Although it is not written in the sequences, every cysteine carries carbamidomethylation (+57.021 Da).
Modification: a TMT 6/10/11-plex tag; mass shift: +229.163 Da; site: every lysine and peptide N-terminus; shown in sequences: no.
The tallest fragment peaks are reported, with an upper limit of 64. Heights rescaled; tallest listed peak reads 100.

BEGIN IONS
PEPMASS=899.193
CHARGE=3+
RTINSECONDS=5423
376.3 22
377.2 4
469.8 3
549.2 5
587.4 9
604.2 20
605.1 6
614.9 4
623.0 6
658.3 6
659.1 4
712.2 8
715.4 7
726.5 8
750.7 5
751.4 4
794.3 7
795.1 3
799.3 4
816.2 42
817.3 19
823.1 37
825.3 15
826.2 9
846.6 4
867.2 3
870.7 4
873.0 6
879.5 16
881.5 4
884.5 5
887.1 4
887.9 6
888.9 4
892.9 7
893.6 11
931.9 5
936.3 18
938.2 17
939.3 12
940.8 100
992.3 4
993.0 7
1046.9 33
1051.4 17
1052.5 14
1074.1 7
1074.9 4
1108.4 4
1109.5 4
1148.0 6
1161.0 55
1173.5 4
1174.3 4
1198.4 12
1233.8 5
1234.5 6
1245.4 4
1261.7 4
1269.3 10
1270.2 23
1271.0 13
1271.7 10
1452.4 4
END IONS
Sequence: ATFYLLIGSANAAKPDLDK
Probability: 99%
Elemental formula: C116[13C]12H206N25[15N]3O34
Monoisotopic mass: 2694.5565 Da
Intensity explained: 72%
Cleavages seen: 14 of 18
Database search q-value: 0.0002
Precursor neutral mass: 2694.557 Da
Residues whose order the peaks leave open: T2-F3, P15-D16, L17-D18
Peak annotations: y1 at 376.3 | y1 13C at 377.2 | b3 at 549.2 | y6^2+ at 587.4 | y3 at 604.2 | y3 13C at 605.1 | y8^2+ at 658.3 | b4 at 712.2 | y9^2+ at 715.4 | y10^2+ at 750.7 | y11^2+ at 794.3 | y5 at 816.2 | y5 13C at 817.3 | y12^2+ at 823.1 | b5 at 825.3 | b5 13C at 826.2 | y13^2+ at 879.5 | y14^2+ at 936.3 | b6 at 938.2 | b6 13C at 939.3 | b14^2+ at 940.8 | b16^2+ at 1046.9 | b7 at 1051.4 | b7 13C at 1052.5 | y16^2+ at 1074.1 | b8 at 1108.4 | b18^2+ at 1161.0 | y6 at 1173.5 | y18^2+ at 1198.4

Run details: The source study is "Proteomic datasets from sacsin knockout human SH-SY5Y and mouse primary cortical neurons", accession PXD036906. In terms of species, the sample is from Mus musculus. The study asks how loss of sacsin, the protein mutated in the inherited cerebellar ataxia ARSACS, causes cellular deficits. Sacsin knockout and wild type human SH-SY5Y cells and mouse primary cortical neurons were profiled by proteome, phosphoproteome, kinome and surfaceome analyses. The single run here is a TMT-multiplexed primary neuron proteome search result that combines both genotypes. Protease: trypsin. Frag. method: CID. The fragment scans are low resolution (about ±0.5 m/z).